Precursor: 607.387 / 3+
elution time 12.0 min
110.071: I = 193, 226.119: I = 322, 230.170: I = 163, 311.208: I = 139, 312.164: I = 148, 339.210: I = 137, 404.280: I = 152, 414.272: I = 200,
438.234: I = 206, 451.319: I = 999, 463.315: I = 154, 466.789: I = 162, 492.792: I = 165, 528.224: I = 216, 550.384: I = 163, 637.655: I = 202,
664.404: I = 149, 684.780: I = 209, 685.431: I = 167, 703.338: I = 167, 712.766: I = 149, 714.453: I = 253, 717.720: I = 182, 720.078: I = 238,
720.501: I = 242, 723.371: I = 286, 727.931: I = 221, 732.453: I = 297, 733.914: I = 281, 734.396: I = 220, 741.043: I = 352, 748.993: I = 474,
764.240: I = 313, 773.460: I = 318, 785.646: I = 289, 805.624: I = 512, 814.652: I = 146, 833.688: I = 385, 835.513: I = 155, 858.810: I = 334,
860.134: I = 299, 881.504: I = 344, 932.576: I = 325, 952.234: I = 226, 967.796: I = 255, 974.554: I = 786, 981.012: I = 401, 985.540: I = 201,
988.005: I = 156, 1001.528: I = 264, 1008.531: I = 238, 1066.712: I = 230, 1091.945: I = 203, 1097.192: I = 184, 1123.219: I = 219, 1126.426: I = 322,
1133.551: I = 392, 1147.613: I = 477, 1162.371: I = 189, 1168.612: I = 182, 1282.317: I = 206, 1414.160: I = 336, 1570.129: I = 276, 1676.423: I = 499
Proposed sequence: (tmtpro)-LGGLSISPAGIVK(tmtpro) (90%)
Modifications: a TMTpro tag on the N-terminus and a TMTpro tag on K13
Chemical formula: C71[13C]14H148N16[15N]4O22
Calculated mass: 1819.1428 Da
Share of listed intensity explained: 14%
Bonds covered: 5 of 12
From protein: Histone deacetylase 11 (HDAC11, Q96DB2)
Taxon: Homo sapiens
Observed mass: 1819.139 Da
Residues the ladder does not order: L1-S5, I6-S7, P8-A9, G10-I11
Ions assigned: 451.319 y1 | 550.384 y2 | 720.501 y4 | 732.453 b5 | 932.576 b7 | 664.404 y11-H2O 2+ | 714.453 b5-H2O

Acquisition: Organism of origin: Homo sapiens. The sample: run type: fraction series; material: spinal cord tissue; extract: high-pH reversed-phase peptide fraction; fraction: 43. The protease here was trypsin. How were the spectra acquired? On Orbitrap Astral, using HCD.